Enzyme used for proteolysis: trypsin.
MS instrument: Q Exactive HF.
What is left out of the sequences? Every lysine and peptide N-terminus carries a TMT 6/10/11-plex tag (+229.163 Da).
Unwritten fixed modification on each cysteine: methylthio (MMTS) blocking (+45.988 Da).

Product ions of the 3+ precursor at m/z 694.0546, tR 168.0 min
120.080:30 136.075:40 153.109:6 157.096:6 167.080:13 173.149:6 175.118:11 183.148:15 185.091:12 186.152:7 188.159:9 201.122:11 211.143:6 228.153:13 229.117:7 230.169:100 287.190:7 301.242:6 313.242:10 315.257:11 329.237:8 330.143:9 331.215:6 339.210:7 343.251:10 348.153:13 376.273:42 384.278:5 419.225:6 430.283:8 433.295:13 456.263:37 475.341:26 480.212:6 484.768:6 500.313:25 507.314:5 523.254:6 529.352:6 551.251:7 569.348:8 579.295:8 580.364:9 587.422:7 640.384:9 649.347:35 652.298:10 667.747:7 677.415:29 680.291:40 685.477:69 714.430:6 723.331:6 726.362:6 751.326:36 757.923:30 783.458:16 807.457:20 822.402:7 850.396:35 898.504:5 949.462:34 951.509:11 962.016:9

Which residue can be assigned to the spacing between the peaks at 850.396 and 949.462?
The two peaks differ by 99.066; this matches valine (V), residue mass 99.068.

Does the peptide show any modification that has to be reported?
None to report.

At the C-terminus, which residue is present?
Lysine, K.

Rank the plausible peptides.
  TCAEAVVPSYVPIVK | 99%

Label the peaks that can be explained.
Y immonium: 136.075
cleaved tag: 230.169
int PSY-H2O: 330.143
b1+: 331.215
int PSY: 348.153
y1+: 376.273
y2+: 475.341
b2+: 480.212
a3+: 523.254
b3+: 551.251
a4+: 652.298
b4+: 680.291
y4+: 685.477
a5+: 723.331
b5+: 751.326
a6+: 822.402
b6+: 850.396
b7+: 949.462

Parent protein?
Oxygen-dependent coproporphyrinogen-III oxidase, mitochondrial (Cpox, P36552, Mus musculus), residues 345 to 359 (shared; other genes: 1).

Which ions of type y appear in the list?
y1, y2 and y4.

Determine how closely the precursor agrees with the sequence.
The theoretical m/z is 694.0577, which gives an error of -4.5 ppm.